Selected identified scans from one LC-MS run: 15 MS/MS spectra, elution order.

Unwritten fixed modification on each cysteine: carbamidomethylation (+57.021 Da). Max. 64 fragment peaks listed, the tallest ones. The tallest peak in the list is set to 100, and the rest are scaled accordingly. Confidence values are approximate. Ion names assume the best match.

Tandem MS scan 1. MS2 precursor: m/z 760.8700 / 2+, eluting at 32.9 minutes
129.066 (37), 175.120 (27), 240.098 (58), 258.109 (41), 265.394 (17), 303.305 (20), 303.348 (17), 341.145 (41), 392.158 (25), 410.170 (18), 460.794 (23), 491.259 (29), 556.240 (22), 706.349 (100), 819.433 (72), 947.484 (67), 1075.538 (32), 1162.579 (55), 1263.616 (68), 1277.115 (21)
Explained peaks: 175.120 y1 | 240.098 b2-H2O | 258.109 b2 | 341.145 b3-H2O | 491.259 y4 | 556.240 b5-H2O | 706.349 y6 | 819.433 y7 | 947.484 y8 | 1075.538 y9 | 1162.579 y10 | 1263.616 y11
Possible peptides:
1. EQTSQQLSQSTQR [0.99]

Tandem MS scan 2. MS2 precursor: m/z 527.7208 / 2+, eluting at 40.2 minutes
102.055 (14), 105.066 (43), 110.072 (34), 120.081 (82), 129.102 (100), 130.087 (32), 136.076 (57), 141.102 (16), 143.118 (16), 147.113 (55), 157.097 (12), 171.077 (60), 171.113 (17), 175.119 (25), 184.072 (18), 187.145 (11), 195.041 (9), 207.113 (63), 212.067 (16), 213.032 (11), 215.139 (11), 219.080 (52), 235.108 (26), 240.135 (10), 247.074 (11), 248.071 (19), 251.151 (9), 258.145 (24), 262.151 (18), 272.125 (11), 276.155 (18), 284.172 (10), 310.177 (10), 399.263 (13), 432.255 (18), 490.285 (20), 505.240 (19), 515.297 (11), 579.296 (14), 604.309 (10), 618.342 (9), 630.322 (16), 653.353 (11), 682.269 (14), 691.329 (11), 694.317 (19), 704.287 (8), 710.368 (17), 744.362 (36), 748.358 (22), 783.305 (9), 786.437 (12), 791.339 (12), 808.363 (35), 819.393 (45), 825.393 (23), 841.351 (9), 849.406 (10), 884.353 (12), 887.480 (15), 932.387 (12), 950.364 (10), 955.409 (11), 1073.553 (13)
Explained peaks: 175.119 y1 | 219.080 a2 | 247.074 b2 | 262.151 y2 | 432.255 y4 | 515.297 y5-CH4SO | 579.296 y5 | 630.322 y6-CH4SO | 694.317 y6 | 744.362 y7-CH4SO | 791.339 y7-NH3 | 808.363 y7
Possible peptides:
1. DMNDM(ox)AVSR [0.90]

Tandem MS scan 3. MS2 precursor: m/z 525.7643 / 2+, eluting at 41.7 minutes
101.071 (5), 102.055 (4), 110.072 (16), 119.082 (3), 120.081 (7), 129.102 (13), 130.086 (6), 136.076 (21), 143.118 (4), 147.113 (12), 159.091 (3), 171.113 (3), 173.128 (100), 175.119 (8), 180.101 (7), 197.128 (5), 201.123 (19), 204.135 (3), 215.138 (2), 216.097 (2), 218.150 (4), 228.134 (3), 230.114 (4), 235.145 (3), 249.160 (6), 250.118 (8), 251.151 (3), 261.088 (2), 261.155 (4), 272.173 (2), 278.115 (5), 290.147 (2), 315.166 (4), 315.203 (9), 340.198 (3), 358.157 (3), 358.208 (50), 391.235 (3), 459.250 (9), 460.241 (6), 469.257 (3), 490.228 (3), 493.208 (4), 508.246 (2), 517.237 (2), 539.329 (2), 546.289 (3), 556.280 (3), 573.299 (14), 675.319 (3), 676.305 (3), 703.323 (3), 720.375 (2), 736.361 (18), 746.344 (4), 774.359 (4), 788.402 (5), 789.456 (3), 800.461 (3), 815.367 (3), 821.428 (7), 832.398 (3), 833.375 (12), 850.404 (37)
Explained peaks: 129.102 y1-H2O | 130.086 y1-NH3 | 136.076 imm. Y | 147.113 y1 | 173.128 a2 | 201.123 b2 | 204.135 y2 | 216.097 int. NT | 228.134 int. LN | 250.118 int. NY-CO | 261.155 y3 | 278.115 int. NY | 315.166 b3 | 340.198 y4-H2O | 358.208 y4 | 573.299 y6 | 736.361 y7 | 832.398 y8-H2O | 833.375 y8-NH3 | 850.404 y8
Possible peptides:
1. SLNYNTPGGK [0.99]

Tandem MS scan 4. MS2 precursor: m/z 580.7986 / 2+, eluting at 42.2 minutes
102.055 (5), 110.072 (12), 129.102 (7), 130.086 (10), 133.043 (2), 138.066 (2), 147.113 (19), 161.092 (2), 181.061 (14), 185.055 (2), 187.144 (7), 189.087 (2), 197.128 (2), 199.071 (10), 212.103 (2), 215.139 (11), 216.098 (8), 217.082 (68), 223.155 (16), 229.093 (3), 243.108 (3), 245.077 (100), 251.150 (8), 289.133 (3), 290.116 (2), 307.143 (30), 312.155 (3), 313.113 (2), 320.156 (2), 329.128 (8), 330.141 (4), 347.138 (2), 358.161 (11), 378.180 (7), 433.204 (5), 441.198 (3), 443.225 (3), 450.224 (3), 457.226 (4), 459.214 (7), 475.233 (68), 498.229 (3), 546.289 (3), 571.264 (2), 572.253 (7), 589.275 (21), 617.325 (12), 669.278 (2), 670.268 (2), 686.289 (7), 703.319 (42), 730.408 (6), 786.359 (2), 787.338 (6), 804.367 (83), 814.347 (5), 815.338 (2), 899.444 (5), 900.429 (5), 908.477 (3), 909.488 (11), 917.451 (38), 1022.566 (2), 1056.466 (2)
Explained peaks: 129.102 y1-H2O | 130.086 y1-NH3 | 147.113 y1 | 161.092 a2 | 189.087 b2 | 433.204 y4 | 546.289 y5 | 617.325 y6 | 730.408 y7
Possible peptides:
1. TSNQIALGNDK [0.90]
Further peaks fit a co-eluting peptide: DELTNNPACK [z=2] - 245.077 b2 | 307.143 y2 | 358.161 b3 | 378.180 y3 | 475.233 y4 | 589.275 y5 | 703.319 y6 | 804.367 y7 | 917.451 y8

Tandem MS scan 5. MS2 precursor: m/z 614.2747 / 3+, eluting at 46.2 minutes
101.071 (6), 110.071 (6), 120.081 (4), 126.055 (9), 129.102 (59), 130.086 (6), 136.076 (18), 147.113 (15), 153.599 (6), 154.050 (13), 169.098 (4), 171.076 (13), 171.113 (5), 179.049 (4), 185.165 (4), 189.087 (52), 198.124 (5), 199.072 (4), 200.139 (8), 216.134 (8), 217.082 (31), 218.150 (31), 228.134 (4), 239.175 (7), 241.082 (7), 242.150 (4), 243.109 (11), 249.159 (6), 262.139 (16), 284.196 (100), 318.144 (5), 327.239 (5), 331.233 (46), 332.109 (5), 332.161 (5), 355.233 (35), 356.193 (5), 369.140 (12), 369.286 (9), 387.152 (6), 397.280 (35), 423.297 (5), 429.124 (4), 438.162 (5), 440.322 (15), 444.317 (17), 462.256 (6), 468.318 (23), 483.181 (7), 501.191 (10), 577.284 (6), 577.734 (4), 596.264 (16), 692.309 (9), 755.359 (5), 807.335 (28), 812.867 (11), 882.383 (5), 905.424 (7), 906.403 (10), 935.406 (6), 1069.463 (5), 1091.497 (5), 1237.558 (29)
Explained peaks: 129.102 y1-H2O | 130.086 y1-NH3 | 136.076 imm. Y | 147.113 y1 | 189.087 a2 | 199.072 b2-H2O | 217.082 b2 | 262.139 y2 | 332.109 b3 | 332.161 int. PAY | 462.256 y4 | 577.284 y5 | 692.309 y6 | 755.359 y14 2+ | 807.335 y7 | 812.867 y15 2+ | 906.403 y8 | 935.406 b9 | 1069.463 y9 | 1237.558 y11
Possible peptides:
1. SEDGSKPAYVDDDTVDK [0.99]

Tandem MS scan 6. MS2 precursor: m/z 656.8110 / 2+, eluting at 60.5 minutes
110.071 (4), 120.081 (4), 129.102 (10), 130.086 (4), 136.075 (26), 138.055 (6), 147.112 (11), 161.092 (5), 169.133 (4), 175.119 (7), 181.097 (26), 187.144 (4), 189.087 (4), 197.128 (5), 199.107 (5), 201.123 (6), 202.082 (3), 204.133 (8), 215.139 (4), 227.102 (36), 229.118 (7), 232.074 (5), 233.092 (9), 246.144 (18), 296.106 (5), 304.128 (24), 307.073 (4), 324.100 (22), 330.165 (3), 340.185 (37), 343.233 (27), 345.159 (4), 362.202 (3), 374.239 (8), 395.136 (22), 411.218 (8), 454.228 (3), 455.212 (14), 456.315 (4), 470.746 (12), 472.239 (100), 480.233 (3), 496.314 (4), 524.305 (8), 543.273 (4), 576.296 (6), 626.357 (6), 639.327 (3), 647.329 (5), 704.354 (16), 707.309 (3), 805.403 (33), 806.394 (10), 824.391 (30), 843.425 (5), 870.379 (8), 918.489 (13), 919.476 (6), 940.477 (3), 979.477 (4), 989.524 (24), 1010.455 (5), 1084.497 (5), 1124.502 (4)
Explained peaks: 129.102 y1-H2O | 130.086 y1-NH3 | 136.075 imm. Y | 147.112 y1 | 187.144 int. IT-CO | 197.128 int. IT-H2O | 204.133 y2 | 215.139 int. IT | 232.074 int. CA | 296.106 a2 | 324.100 b2 | 345.159 int. CAI | 374.239 y4 | 395.136 b3 | 472.239 y5-NH3 | 576.296 y6 | 647.329 y7 | 704.354 y8 | 805.403 y9 | 918.489 y10 | 989.524 y11
Possible peptides:
1. YCAITGASDGIGK [0.99]

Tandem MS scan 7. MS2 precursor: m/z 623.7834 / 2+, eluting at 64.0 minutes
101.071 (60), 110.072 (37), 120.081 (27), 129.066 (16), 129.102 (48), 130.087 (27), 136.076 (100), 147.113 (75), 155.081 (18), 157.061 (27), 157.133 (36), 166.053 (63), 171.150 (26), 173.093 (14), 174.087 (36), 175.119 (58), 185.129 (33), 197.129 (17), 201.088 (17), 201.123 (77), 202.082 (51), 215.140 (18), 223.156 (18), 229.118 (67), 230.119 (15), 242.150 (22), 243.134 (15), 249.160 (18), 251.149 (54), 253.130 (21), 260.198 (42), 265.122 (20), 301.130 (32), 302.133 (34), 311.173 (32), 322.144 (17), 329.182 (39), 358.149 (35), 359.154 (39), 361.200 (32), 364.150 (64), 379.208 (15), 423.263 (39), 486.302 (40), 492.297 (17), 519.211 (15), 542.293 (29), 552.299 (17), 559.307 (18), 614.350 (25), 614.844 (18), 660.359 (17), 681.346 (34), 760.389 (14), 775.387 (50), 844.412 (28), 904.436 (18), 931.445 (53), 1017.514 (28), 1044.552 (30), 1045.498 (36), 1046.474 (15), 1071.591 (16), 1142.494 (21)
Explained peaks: 129.102 y1-H2O | 130.087 y1-NH3 | 136.076 imm. Y | 147.113 y1 | 174.087 a2 | 202.082 b2 | 260.198 y2 | 423.263 y3 | 552.299 y4 | 681.346 y5 | 844.412 y6 | 931.445 y7 | 1045.498 y8
Possible peptides:
1. NSNSYEEYLK [0.99]

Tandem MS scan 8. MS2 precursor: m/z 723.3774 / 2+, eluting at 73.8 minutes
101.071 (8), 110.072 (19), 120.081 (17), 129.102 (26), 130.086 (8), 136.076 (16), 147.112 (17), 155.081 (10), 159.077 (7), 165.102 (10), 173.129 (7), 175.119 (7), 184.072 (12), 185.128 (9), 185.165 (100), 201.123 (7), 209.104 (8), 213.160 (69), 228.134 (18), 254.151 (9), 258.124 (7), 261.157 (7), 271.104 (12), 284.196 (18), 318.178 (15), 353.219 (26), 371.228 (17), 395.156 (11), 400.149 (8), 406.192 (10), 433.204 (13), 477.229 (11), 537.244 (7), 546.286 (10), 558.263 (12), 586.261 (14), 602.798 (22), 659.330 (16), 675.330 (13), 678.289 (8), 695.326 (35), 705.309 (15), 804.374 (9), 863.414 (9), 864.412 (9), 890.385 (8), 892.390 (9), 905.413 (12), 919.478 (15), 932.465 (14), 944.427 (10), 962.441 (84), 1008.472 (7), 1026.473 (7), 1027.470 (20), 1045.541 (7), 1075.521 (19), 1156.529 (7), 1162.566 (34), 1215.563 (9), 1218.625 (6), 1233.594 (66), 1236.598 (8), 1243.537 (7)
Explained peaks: 129.102 y1-H2O | 130.086 y1-NH3 | 147.112 y1 | 159.077 int. AS | 173.129 int. SI-CO | 185.128 int. IA | 185.165 a2 | 201.123 int. SI | 213.160 b2 | 261.157 y2 | 284.196 b3 | 318.178 y3 | 353.219 b4-H2O | 371.228 b4 | 433.204 y4 | 546.286 y5 | 675.330 y6 | 804.374 y7 | 905.413 y8 | 944.427 y9-H2O | 962.441 y9 | 1075.521 y10 | 1162.566 y11 | 1233.594 y12
Possible peptides:
1. VIASIGTEELDGNK [0.99]

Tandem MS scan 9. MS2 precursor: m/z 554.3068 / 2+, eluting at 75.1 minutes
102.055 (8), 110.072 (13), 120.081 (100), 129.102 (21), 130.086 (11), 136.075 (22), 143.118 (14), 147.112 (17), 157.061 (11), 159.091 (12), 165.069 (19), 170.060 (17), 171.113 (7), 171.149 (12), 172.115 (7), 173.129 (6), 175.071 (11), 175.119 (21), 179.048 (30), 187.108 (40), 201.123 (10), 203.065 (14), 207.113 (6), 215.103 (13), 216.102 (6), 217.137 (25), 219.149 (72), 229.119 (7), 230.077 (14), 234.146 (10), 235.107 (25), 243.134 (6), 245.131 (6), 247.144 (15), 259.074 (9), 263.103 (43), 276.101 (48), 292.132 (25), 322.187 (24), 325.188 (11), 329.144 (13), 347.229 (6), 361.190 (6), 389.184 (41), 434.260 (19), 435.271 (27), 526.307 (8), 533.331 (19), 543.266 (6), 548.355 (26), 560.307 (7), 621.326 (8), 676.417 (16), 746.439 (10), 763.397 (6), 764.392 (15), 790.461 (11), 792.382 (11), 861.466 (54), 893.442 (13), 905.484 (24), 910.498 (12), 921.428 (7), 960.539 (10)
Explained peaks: 120.081 imm. F | 129.102 y1-H2O | 130.086 y1-NH3 | 147.112 y1 | 219.149 a2 | 234.146 y2 | 247.144 b2 | 329.144 int. VDN | 347.229 y3 | 434.260 y4 | 533.331 y5 | 746.439 y7 | 861.466 y8 | 960.539 y9
Possible peptides:
1. FVDNVVSLSK [0.99]
Further peaks fit a co-eluting peptide: SDDNQLLFR [z=2] - 175.119 y1 | 203.065 b2 | 322.187 y2 | 435.271 y3 | 548.355 y4 | 676.417 y5 | 790.461 y6 | 905.484 y7

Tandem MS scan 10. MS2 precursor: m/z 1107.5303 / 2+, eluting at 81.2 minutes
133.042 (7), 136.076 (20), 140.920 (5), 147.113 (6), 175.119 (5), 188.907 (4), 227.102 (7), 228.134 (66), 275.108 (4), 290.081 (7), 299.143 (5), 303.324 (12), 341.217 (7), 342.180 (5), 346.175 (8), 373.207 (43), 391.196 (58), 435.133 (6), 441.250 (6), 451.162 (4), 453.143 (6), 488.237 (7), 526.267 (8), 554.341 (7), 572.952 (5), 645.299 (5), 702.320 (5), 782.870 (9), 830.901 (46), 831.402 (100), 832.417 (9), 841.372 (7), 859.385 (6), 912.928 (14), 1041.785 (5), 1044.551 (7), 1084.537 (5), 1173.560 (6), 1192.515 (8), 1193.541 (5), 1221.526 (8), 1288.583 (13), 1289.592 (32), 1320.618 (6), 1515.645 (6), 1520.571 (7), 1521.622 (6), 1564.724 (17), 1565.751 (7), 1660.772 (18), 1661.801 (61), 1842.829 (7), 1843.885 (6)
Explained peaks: 136.076 imm. Y | 147.113 y1 | 228.134 b2 | 342.180 int. PPF | 373.207 y3 | 391.196 b3 | 441.250 int. PPFV | 488.237 y4 | 830.901 y14 2+ | 841.372 y7 | 912.928 b15-NH3 2+ | 1660.772 y14
Possible peptides:
1. LNYYPPFVLHESHEDPEK [0.90]

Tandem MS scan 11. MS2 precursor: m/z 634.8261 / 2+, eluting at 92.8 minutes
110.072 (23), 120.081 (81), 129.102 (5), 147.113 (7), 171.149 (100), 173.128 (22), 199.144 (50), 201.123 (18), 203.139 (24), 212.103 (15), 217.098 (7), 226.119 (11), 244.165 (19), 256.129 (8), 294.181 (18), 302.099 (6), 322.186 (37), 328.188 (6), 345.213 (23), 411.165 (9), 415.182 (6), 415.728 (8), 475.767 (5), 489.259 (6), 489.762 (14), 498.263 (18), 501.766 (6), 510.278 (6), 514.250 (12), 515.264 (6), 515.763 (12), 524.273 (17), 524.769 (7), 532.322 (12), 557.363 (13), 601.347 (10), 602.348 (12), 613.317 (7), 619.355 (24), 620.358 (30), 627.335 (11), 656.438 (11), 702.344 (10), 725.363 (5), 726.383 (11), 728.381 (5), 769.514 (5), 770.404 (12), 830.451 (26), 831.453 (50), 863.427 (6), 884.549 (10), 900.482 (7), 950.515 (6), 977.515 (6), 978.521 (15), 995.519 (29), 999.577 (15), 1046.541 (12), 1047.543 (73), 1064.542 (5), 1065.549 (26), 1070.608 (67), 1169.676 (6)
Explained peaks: 120.081 imm. F | 129.102 y1-H2O | 147.113 y1 | 256.129 b3-H2O | 294.181 y2 | 489.259 y8-H2O 2+ | 498.263 y8 2+ | 770.404 y6 | 977.515 y8-H2O | 995.519 y8
Possible peptides:
1. SSVPQTFIDFK [0.90]

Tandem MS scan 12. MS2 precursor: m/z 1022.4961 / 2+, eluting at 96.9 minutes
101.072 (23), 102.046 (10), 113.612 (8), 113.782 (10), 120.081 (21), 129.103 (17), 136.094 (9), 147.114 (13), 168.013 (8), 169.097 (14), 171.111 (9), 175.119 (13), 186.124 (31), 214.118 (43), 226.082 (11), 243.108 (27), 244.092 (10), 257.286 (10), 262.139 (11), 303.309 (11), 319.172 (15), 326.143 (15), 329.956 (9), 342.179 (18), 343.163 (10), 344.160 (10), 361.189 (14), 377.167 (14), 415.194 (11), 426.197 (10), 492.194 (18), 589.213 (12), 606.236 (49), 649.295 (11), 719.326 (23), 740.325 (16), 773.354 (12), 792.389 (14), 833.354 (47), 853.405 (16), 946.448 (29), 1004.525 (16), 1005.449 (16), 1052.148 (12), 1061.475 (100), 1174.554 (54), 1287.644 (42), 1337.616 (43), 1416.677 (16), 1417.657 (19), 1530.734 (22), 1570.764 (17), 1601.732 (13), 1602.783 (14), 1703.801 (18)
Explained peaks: 101.072 imm. Q | 129.103 y1-H2O | 147.114 y1 | 186.124 a2 | 214.118 b2 | 226.082 int. NE-H2O | 243.108 int. NQ | 244.092 int. NE | 262.139 y2 | 342.179 b3 | 343.163 int. DLN | 377.167 y3 | 415.194 int. NQTA | 426.197 b4-NH3 | 492.194 y4 | 589.213 y5-NH3 | 606.236 y5 | 719.326 y6 | 740.325 b7-NH3 | 792.389 y14-H2O 2+ | 833.354 y7 | 853.405 b8-NH3 | 946.448 y8 | 1061.475 y9 | 1174.554 y10 | 1287.644 y11 | 1416.677 y12 | 1530.734 y13
Possible peptides:
1. VNQTANELIDLNINDDDK [0.99]

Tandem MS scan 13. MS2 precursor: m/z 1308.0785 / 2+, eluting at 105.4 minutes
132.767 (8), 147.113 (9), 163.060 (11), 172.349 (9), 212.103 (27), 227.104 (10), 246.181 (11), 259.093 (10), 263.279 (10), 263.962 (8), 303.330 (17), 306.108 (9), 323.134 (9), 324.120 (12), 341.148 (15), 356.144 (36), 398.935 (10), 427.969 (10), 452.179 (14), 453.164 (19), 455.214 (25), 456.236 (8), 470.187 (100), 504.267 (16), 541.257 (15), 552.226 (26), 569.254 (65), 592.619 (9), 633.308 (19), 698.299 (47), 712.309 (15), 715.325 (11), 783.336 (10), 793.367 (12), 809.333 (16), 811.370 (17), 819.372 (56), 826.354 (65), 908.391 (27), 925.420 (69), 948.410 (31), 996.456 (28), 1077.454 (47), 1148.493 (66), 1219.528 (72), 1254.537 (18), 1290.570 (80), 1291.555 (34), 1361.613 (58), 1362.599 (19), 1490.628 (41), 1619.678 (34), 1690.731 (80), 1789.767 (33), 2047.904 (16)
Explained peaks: 147.113 y1 | 212.103 b2 | 227.104 int. PE | 246.181 y2 | 259.093 int. EE | 323.134 b3-H2O | 324.120 b3-NH3 | 341.148 b3 | 356.144 int. PEE | 452.179 b4-H2O | 453.164 b4-NH3 | 455.214 int. PEEV | 470.187 b4 | 504.267 y4 | 541.257 a5 | 552.226 b5-NH3 | 569.254 b5 | 633.308 y5 | 698.299 b6 | 712.309 int. PEEVEQ | 809.333 b7-NH3 | 819.372 y7 | 826.354 b7 | 908.391 b8-NH3 | 925.420 b8 | 948.410 y8 | 996.456 b9 | 1077.454 y9 | 1148.493 y10 | 1219.528 y11 | 1254.537 b11 | 1290.570 y12 | 1361.613 y13 | 1490.628 y14 | 1619.678 y15 | 1690.731 y16 | 1789.767 y17
Possible peptides:
1. NPEEVEQVAEEAAAAEEGEEEEVK [0.99]

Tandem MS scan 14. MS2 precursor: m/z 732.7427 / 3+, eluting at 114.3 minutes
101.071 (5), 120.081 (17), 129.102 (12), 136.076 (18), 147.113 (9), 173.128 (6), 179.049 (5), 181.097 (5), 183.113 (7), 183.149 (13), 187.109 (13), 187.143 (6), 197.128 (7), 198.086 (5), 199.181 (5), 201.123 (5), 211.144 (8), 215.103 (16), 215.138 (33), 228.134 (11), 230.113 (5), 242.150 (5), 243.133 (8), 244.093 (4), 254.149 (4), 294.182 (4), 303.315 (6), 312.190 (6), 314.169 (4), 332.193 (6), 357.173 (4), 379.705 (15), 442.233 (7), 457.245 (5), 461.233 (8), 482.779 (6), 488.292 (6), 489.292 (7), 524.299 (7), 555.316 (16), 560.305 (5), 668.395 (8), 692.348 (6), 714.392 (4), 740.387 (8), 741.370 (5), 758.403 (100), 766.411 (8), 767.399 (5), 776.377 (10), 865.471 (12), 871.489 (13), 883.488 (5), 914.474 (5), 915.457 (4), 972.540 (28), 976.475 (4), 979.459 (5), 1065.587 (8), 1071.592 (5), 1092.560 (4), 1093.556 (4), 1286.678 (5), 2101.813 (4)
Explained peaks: 101.071 imm. Q | 129.102 y1-H2O | 147.113 y1 | 173.128 int. TV-CO | 183.113 int. TV-H2O | 183.149 int. IP-CO | 201.123 int. TV | 211.144 int. IP | 215.138 a2 | 228.134 int. LGG | 242.150 int. ALG | 243.133 b2 | 312.190 a3 | 332.193 y3 | 379.705 y7 2+ | 461.233 y4 | 555.316 int. PITTAA | 560.305 y5 | 740.387 y7-H2O | 741.370 y7-NH3 | 758.403 y7 | 871.489 y8 | 972.540 y9 | 1071.592 y10 | 1286.678 y13
Possible peptides:
1. EIPITTAALGGTVTIPTVEGQK [0.90]

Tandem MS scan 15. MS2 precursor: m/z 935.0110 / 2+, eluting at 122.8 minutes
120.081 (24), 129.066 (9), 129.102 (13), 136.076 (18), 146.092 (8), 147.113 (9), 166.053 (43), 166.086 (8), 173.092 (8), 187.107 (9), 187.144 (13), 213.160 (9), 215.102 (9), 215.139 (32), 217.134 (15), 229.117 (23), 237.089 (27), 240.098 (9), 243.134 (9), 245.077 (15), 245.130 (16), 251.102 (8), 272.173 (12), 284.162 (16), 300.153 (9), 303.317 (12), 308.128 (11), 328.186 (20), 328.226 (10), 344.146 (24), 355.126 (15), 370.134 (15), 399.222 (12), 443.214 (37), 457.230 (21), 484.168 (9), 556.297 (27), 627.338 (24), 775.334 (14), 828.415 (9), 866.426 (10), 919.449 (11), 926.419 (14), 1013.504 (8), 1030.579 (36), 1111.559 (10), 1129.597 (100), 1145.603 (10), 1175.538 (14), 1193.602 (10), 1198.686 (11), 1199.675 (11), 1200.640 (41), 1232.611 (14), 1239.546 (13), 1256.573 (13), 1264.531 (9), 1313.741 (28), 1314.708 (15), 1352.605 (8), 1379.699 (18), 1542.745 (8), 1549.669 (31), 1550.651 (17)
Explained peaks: 120.081 imm. F | 129.102 y1-H2O | 147.113 y1 | 229.117 b2 | 328.186 int. IDV | 344.146 int. DID | 399.222 int. DVLA | 443.214 int. DIDV | 457.230 b4 | 556.297 b5 | 919.449 y9 | 1129.597 y11 | 1200.640 y12
Possible peptides:
1. IDIDVLAPLSSFAATAHK [0.90]

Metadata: Enzyme used for proteolysis: trypsin. Dissociation method: HCD.